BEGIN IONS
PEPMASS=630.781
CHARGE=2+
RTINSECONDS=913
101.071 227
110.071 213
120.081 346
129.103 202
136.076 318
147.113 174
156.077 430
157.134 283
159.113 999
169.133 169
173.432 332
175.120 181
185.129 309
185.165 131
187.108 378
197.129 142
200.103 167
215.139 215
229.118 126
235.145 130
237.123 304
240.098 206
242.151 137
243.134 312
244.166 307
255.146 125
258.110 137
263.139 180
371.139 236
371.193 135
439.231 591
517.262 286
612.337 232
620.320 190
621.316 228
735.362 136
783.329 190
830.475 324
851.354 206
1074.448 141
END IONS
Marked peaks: immonium H (110.07), immonium F (120.08), y1 (156.08), a2 (159.11), b2 (187.11), y2 (255.15), y4 (439.23), y7 (783.33), y10 (1074.45)
Candidates:
  SVSGFNDDPSVH (good)
Modifications: none
Intensity explained: 34%
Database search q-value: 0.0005
Measured neutral mass: 1259.547 Da
Residues whose order the peaks leave open: S1-V2, S3-F5, N6-D8, P9-S10

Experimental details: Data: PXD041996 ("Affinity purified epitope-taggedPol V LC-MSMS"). Sample organism: Arabidopsis thaliana. RNA polymerase V was affinity purified from an Arabidopsis thaliana T87 cell line stably expressing FLAG-tagged NRPE1 and analysed by LC-MS/MS to confirm its subunit composition, supporting a cryo-EM structure of the Pol V elongation complex bound to KTF1. A single run was acquired. Sample conditions: strain: T87 cell line; material: cultured cells; genotype: stably expressing 3xFLAG-10xHis-NRPE1 and GFP; extract: anti-FLAG affinity purified Pol V complex; medium: JPL3 medium. Protease for the digest: trypsin. Tandem mass spectra were obtained on Q Exactive by means of HCD fragmentation.